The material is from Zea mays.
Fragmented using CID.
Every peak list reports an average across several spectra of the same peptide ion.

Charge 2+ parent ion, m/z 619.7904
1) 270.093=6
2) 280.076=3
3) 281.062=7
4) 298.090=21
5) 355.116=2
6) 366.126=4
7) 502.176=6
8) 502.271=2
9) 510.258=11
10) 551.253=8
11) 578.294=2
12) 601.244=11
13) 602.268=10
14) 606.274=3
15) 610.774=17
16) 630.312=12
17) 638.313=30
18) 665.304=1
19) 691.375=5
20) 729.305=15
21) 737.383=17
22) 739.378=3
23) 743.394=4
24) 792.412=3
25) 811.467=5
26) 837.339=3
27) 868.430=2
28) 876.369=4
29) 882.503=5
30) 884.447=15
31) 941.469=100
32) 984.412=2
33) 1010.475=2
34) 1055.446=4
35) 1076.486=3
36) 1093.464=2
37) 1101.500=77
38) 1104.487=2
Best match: HC[Carbamidomethyl]GFVQFTSR, high
Chemical formula: C54H79N17O15S
Explained intensity: 79%
Ion assignments: 270.093 is a2, 298.090 is b2, 355.116 is b3, 502.176 is b4, 510.258 is y4, 551.253 is y9++, 601.244 is b5, 610.774 is prec-H2O++, 638.313 is y5, 729.305 is b6, 737.383 is y6, 876.369 is b7, 884.447 is y7, 941.469 is y8, 1101.500 is y9